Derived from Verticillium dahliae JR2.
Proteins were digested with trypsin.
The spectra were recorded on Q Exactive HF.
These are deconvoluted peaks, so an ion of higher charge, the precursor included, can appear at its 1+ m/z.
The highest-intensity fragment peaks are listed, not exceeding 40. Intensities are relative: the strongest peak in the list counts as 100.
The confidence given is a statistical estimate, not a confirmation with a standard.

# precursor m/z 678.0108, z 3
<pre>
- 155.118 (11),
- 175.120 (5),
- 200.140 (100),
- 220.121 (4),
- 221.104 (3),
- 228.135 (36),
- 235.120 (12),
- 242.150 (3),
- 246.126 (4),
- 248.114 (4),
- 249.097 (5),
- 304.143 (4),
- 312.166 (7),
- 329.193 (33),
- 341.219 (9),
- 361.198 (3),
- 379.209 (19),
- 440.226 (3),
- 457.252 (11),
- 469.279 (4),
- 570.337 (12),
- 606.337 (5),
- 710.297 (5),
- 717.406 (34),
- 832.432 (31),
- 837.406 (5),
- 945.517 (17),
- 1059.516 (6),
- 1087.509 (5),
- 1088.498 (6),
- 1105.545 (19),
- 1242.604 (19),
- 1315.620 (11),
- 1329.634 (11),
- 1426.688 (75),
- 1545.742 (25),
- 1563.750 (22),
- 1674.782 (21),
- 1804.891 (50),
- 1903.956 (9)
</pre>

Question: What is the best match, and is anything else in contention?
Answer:
  (+57.02)-AVIQHPSHC(+57.02)LDFLQPGR (0.85)

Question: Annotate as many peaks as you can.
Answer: 175.120 is y_1, 200.140 is a_2, 228.135 is b_2, 235.120 is int HP, 242.150 is int IQ, 312.166 is y_3-NH3, 329.193 is y_3, 341.219 is b_3, 379.209 is int IQH, 440.226 is y_4-NH3, 457.252 is y_4, 469.279 is b_4, 570.337 is y_5, 606.337 is b_5, 710.297 is int PSHC(+57.02)LD, 717.406 is y_6, 832.432 is y_7, 837.406 is y_14-H2O++, 945.517 is y_8, 1059.516 is a_9, 1087.509 is b_9, 1105.545 is y_9, 1242.604 is y_10, 1315.620 is b_11, 1329.634 is y_11, 1426.688 is y_12, 1545.742 is y_13-H2O, 1563.750 is y_13, 1674.782 is y_14-NH3, 1804.891 is y_15, 1903.956 is y_16

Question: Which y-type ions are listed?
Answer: y1, y3, y4, y5, y6, y7, y8, y9, y10, y11, y12, y13, y15 and y16.

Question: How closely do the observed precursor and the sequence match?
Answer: A theoretical m/z of 678.0109 puts the error at -0.1 ppm.

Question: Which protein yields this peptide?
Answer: ATP-dependent RNA helicase DOB1 (BJF96_g3877, A0AA44WN79), residues 684 to 700; the same sequence is also encoded elsewhere (other genes: 1).